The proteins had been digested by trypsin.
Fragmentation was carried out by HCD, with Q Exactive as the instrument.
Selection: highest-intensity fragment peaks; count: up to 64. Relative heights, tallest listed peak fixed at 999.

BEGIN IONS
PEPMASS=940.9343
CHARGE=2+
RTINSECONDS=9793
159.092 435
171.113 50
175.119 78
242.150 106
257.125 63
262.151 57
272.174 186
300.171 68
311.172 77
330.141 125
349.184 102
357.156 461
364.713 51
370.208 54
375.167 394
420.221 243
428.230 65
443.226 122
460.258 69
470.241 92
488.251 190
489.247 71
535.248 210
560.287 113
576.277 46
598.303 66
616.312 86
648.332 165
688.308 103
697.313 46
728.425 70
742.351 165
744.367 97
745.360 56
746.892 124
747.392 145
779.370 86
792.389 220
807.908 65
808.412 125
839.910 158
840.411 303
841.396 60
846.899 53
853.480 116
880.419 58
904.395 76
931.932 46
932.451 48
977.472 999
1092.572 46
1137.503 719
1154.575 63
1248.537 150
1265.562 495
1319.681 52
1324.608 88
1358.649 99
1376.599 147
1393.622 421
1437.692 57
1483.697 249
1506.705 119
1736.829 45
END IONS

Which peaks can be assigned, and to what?
175.119 y1, 262.151 y2, 349.184 y3, 420.221 y4, 535.248 y5, 648.332 y6, 779.370 y7, 880.419 y8, 977.472 y9, 1137.503 y10, 1265.562 y11, 1393.622 y12, 697.313 y12^2, 1506.705 y13, 846.899 y14^2, 375.167 b3, 488.251 b4, 616.312 b5, 744.367 b6, 904.395 b7, 1248.537 y11-NH3, 1376.599 y12-NH3, 688.308 y12-H2O^2, 357.156 b3-H2O, 470.241 b4-H2O, 598.303 b5-H2O, 460.258 a4, 931.932 parent-H2O^2, 242.150 int LQ, 257.125 int QQ, 272.174 int WL-CO, 300.171 int WL, 370.208 int LQQ, 428.230 int WLQ, 159.092 imm(W)

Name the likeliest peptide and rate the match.
TSWLQQC[Carbamidomethyl]PTMLDASSR [secure]

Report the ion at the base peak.
The peak at m/z 977.472 comes from y9, that is, the last 9 residues (PTMLDASSR), charge 1+.

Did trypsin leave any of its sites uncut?
The peptide contains none.

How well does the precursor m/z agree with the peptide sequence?
From the calculated m/z, 940.9351, an error of -0.9 ppm follows.

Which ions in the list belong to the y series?
y1, y2, y3, y4, y5, y6, y7, y8, y9, y10, y11, y12, y13 and y14.